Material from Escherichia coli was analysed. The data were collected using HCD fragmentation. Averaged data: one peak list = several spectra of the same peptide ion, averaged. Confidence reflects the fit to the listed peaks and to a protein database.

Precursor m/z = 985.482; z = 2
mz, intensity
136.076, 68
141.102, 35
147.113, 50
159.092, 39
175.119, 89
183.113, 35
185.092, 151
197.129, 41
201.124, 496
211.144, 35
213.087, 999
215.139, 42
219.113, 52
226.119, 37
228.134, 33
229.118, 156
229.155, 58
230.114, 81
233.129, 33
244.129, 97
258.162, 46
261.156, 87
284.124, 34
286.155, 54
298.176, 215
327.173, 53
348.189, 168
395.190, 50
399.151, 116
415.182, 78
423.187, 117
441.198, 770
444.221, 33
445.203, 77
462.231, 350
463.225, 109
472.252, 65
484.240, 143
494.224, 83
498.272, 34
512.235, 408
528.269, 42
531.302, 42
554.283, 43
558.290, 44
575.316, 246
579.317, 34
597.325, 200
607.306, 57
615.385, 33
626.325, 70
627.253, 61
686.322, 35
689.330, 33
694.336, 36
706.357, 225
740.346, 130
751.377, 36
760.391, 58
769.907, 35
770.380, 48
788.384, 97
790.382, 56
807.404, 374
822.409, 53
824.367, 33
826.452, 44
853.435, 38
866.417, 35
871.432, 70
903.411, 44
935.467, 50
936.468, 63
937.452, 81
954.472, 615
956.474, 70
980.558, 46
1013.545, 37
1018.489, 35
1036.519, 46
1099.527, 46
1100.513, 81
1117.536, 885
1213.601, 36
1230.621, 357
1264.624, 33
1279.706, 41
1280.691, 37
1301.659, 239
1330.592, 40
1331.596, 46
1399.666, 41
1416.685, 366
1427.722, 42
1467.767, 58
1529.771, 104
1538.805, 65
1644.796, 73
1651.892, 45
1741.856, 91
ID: DIPDIDALYFTMLNSNK (very high, 99%)
PTMs: none
Elemental formula: C88H136N20O29S
Bonds covered: 15 of 16
Taxon: Escherichia coli
Ion assignments:
- 136.076: Imm-Y
- 147.113: y(1)
- 185.092: int(PD-CO)
- 201.124: a(2)
- 211.144: int(IP)
- 213.087: int(PD)
- 228.134: int(LN)
- 229.118: b(2)
- 244.129: y(2)-NH3
- 261.156: y(2)
- 298.176: a(3)
- 348.189: y(3)
- 415.182: int(DIDA)
- 423.187: b(4)-H2O
- 441.198: b(4)
- 444.221: y(4)-H2O
- 445.203: y(4)-NH3
- 462.231: y(4)
- 463.225: int(DALY)
- 512.235: int(PDIDA)
- 554.283: b(5)
- 558.290: y(5)-NH3
- 575.316: y(5)
- 607.306: y(10)-NH3++
- 689.330: y(6)-NH3
- 706.357: y(6)
- 740.346: b(7)
- 790.382: y(7)-NH3
- 807.404: y(7)
- 853.435: b(8)
- 871.432: y(15)++
- 936.468: y(8)-H2O
- 937.452: y(8)-NH3
- 954.472: y(8)
- 1099.527: y(9)-H2O
- 1100.513: y(9)-NH3
- 1117.536: y(9)
- 1213.601: y(10)-NH3
- 1230.621: y(10)
- 1301.659: y(11)
- 1399.666: y(12)-NH3
- 1416.685: y(12)
- 1529.771: y(13)
- 1644.796: y(14)
- 1741.856: y(15)